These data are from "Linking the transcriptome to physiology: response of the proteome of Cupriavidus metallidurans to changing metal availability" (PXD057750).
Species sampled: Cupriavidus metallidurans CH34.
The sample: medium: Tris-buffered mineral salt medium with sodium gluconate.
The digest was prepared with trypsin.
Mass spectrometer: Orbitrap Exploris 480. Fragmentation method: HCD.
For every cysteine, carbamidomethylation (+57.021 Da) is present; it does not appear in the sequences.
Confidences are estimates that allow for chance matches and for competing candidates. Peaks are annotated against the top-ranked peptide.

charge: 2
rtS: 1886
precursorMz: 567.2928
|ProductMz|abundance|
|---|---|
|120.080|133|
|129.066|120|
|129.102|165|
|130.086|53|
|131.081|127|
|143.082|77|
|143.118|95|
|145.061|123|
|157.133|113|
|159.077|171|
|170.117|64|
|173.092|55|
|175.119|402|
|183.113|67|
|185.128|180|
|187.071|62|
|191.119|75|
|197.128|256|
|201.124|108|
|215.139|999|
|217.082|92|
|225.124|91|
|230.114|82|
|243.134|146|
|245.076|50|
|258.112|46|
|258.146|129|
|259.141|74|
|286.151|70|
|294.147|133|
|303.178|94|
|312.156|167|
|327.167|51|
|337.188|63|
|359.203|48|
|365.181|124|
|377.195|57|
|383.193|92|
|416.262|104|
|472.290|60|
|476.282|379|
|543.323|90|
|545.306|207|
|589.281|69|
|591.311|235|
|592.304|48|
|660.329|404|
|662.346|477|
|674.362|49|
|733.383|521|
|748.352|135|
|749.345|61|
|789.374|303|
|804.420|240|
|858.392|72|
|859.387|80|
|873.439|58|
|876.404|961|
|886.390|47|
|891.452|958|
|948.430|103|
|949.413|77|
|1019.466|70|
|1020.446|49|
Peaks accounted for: 175.119 (y1 +R); 476.282 (y4 +TVT); 591.311 (y5 +D); 662.346 (y6 +A); 733.383 (y7 +A); 804.420 (y8 +A); 891.452 (y9 +S); 243.134 (b2 +EI); 259.141 (y2-NH3); 873.439 (y9-H2O); 225.124 (b2-H2O); 312.156 (b3-H2O); 383.193 (b4-H2O); 215.139 (a2); 131.081 (SA-CO internal); 143.082 (AA internal); 159.077 (SA internal); 183.113 (IS-H2O internal); 187.071 (AD internal); 201.124 (IS internal); 217.082 (DT internal); 230.114 (SAA internal)
Proposed sequence: EISAAADTVTR
Posterior probability: 99%
Chemical formula: C46H80N14O19; Monoisotopic mass: 1132.5724 Da; Error: -1.2 ppm; Share of listed intensity explained: 52%; Cleavages seen: 7 of 10; From protein: Cation/multidrug efflux system, mebrane-fusion component (Modular protein) (RND family) (Rmet_1943, Q1LM04); Residues: 379-389; Protein's organism: Cupriavidus metallidurans